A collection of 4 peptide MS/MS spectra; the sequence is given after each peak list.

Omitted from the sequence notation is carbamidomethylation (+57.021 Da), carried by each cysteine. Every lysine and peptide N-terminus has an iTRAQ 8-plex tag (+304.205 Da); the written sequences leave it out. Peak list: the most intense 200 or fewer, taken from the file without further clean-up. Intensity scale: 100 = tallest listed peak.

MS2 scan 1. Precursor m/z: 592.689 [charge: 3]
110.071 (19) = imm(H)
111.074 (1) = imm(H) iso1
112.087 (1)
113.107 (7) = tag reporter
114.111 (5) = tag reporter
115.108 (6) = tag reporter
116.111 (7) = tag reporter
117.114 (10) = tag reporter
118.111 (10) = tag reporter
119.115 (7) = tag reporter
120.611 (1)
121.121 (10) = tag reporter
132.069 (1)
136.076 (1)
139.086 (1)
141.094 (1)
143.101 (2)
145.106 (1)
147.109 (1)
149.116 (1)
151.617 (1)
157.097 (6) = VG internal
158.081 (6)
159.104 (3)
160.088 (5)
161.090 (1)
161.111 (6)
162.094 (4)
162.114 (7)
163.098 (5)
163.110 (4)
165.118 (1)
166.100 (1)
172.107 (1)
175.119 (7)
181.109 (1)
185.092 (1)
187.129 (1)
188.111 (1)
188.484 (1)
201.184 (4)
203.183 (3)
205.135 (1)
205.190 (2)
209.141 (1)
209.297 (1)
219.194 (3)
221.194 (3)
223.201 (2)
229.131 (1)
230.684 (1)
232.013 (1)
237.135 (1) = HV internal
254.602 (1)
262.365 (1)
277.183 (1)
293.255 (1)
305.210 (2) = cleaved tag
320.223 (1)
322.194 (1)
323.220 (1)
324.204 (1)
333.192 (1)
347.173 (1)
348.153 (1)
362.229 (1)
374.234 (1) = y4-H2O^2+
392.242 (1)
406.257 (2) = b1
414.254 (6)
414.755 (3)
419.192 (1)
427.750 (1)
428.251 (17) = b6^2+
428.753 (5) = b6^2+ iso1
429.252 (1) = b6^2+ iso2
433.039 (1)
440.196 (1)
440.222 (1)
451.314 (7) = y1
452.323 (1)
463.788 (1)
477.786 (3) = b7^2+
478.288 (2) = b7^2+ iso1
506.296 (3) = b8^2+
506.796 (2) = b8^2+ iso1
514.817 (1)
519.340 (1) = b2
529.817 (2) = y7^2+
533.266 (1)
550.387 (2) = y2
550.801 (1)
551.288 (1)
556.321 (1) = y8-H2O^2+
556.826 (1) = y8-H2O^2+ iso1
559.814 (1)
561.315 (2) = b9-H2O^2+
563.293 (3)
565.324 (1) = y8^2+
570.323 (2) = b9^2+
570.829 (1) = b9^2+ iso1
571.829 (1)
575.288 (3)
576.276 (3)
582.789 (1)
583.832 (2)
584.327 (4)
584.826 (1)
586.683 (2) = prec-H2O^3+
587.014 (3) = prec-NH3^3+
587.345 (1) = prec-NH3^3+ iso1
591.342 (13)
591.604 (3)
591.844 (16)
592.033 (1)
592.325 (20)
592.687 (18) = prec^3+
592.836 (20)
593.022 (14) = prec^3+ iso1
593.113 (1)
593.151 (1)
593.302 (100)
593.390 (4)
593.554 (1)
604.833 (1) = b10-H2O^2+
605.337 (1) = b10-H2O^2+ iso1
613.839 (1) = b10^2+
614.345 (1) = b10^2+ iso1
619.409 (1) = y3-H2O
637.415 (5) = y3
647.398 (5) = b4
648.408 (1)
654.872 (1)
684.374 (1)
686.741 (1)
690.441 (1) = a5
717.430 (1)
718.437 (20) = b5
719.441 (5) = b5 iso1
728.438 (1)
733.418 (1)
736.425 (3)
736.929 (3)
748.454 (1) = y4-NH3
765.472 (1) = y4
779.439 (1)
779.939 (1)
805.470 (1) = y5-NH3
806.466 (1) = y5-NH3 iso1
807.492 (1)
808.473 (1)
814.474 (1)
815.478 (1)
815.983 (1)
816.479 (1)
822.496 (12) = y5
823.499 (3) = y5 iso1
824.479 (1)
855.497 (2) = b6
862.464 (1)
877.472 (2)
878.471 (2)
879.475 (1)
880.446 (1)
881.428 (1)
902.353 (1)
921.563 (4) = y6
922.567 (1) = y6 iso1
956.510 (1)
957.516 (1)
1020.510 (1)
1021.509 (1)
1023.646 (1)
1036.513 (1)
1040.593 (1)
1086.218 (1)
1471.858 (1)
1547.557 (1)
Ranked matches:
  TLGAAHVGQSVK (0.99)

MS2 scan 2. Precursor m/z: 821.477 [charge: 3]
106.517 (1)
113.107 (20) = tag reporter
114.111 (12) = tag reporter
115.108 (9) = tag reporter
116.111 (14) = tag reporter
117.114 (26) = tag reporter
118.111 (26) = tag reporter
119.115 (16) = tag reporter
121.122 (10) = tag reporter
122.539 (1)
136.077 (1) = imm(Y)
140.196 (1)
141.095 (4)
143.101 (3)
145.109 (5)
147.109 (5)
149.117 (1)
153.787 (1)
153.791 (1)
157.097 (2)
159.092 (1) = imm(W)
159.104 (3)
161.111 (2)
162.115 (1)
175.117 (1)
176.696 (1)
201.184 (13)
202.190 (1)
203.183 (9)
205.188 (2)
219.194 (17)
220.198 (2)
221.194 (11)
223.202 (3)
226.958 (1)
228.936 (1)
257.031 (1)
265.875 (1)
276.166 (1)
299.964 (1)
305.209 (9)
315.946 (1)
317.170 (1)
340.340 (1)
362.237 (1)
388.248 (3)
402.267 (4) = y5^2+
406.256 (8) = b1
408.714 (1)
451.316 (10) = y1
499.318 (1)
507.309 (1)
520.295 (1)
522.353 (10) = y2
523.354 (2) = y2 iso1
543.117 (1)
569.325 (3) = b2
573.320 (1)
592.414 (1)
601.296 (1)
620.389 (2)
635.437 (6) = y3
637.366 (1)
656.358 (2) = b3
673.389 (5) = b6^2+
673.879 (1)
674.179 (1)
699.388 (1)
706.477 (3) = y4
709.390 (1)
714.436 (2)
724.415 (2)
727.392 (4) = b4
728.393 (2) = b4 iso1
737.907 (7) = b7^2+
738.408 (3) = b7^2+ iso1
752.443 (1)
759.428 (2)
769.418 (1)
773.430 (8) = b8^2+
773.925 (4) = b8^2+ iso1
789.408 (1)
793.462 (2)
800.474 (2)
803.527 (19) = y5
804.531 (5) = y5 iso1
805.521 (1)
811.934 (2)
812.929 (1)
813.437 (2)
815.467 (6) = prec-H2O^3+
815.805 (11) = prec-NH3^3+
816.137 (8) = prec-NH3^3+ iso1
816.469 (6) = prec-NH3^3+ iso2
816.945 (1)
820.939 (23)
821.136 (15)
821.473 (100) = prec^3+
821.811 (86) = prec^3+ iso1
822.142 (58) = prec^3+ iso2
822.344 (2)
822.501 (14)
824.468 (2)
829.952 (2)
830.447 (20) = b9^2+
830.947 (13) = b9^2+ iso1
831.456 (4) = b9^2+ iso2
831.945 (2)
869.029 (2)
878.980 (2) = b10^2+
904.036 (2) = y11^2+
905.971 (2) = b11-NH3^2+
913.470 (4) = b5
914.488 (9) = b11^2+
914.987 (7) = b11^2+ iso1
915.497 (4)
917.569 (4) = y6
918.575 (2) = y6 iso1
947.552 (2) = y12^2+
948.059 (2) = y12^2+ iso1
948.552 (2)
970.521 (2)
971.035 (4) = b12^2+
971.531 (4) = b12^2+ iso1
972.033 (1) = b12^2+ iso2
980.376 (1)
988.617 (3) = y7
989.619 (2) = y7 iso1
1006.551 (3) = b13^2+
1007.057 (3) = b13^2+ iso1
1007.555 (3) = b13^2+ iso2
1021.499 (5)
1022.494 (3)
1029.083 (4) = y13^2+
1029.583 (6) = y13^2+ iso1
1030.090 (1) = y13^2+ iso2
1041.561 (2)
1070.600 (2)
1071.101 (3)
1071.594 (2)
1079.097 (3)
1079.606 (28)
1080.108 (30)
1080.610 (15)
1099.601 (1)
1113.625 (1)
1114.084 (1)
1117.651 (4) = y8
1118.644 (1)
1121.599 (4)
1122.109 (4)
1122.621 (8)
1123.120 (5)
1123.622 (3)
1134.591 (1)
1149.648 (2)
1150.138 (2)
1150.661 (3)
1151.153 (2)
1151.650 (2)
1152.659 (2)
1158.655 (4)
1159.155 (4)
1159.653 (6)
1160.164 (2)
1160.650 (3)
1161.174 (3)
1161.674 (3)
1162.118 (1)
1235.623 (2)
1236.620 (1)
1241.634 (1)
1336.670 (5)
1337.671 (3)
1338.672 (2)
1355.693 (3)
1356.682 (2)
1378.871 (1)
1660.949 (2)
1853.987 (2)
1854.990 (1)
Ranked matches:
  TYSAWKEANPALAK (0.99)

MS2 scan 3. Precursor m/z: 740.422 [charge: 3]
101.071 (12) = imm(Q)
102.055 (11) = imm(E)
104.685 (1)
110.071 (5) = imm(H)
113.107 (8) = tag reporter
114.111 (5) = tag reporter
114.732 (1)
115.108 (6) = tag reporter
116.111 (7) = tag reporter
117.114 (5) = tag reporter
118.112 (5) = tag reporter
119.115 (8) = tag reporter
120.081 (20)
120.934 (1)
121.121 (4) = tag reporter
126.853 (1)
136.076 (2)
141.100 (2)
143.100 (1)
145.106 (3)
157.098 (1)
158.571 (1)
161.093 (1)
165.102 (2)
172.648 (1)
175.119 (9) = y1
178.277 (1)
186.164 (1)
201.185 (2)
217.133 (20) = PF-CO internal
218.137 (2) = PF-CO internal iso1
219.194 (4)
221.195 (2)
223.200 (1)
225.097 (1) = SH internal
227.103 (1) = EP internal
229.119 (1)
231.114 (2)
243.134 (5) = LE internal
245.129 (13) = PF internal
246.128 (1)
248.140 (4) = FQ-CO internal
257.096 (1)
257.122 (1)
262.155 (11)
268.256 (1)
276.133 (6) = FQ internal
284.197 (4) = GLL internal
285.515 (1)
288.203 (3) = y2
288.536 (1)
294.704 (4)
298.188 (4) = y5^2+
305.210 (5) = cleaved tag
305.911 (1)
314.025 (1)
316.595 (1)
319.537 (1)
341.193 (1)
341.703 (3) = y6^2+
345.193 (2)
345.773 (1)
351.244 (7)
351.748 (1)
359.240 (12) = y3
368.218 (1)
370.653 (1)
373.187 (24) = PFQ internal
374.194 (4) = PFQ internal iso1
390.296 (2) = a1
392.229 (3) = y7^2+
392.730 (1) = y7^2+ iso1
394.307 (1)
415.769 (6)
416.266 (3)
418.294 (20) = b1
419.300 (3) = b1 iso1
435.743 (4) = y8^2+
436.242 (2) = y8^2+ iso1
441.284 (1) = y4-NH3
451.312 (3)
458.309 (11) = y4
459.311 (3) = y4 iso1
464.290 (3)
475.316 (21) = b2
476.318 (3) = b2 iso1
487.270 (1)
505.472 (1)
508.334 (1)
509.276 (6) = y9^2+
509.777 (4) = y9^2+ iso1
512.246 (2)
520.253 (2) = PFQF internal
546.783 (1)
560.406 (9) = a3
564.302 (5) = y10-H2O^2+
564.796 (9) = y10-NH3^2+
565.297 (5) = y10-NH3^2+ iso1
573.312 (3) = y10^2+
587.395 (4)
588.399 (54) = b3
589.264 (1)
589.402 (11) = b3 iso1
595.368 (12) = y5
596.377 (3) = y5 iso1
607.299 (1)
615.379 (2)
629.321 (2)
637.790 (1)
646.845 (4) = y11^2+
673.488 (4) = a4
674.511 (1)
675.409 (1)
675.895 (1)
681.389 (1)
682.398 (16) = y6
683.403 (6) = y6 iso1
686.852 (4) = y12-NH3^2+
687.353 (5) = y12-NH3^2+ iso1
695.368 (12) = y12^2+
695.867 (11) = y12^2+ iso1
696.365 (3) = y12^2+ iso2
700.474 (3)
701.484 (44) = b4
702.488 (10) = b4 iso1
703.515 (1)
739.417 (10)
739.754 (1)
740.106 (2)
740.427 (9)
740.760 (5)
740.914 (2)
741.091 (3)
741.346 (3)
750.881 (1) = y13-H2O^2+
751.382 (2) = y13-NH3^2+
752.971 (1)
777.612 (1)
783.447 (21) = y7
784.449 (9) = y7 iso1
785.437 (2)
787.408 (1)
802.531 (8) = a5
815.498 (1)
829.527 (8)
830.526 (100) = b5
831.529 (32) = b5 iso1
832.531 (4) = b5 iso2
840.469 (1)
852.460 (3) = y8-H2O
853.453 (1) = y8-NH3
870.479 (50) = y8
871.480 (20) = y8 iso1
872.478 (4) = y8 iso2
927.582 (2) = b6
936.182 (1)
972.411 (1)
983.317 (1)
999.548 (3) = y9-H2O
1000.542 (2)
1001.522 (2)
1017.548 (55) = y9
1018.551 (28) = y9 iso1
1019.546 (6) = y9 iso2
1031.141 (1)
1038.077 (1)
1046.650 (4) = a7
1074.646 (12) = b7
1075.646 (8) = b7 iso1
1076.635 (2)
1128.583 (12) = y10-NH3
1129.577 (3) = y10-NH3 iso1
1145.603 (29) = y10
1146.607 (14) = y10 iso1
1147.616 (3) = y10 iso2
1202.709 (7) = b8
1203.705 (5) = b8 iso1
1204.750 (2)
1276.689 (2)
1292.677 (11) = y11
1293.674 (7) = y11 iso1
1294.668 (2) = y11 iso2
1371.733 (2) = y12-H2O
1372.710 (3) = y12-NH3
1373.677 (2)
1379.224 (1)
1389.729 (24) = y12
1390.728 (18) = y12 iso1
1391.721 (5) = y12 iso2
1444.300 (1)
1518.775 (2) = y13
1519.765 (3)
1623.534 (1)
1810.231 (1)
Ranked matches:
  LGLLEPFQFSTSHVALR (0.99)

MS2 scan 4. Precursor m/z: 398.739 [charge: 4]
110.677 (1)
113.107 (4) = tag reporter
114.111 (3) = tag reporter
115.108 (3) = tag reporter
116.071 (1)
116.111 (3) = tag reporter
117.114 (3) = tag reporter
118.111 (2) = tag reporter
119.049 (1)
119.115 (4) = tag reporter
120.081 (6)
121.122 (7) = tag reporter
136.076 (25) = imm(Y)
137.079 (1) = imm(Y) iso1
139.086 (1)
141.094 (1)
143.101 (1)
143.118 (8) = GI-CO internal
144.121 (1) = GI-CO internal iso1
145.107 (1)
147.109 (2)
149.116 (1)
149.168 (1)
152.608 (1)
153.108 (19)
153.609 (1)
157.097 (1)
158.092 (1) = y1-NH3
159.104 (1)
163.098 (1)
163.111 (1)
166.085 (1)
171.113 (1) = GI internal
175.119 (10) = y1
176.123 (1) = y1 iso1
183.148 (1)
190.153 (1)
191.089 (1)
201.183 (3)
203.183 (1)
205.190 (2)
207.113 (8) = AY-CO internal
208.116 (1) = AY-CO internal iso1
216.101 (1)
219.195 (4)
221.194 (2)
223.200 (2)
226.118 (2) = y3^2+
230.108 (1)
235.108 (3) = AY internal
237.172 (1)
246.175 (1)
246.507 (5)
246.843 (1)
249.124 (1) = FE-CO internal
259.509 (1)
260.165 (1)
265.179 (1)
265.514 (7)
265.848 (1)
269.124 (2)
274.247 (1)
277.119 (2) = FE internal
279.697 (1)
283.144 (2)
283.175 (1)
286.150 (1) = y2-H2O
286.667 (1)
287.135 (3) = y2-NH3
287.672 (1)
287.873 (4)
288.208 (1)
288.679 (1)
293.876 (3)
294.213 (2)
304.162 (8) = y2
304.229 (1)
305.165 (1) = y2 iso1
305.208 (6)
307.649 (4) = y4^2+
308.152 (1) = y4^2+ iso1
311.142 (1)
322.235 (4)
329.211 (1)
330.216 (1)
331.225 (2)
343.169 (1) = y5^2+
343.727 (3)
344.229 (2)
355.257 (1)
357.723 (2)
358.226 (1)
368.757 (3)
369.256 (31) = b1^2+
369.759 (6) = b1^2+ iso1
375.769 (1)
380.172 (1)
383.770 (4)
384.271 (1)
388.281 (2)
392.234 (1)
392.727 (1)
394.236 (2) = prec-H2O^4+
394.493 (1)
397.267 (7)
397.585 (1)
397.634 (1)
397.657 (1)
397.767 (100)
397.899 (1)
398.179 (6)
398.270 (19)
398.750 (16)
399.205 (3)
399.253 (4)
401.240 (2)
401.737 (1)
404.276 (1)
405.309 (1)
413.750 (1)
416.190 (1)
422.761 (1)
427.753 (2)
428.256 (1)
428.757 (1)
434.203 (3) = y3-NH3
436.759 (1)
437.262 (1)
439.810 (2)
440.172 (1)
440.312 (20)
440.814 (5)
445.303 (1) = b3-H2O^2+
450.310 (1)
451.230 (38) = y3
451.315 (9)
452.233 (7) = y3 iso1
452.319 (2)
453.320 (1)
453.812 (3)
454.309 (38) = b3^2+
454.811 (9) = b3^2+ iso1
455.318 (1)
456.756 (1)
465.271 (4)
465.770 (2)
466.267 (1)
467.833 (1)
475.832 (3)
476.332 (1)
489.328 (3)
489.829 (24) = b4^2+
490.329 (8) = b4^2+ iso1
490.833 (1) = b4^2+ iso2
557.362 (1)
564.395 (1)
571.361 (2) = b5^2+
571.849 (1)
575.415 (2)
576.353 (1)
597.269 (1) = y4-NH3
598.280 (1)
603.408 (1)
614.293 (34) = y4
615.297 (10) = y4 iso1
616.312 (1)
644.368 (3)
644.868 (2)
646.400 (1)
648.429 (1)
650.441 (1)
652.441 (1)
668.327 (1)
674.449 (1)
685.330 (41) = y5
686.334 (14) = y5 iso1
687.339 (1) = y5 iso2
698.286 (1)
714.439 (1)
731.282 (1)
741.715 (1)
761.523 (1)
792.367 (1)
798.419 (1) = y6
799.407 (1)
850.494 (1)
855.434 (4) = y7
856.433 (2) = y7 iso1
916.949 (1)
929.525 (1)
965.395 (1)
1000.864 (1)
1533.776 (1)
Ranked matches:
  KGIAYFER (0.99)

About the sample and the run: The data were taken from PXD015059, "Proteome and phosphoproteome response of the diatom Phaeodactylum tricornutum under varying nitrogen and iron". Source species: Phaeodactylum tricornutum. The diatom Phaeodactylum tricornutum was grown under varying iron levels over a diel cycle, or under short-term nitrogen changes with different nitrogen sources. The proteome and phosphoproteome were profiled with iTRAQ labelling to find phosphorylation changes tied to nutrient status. Peptides were generated by digestion with trypsin. Spectrometer: LTQ Orbitrap Velos.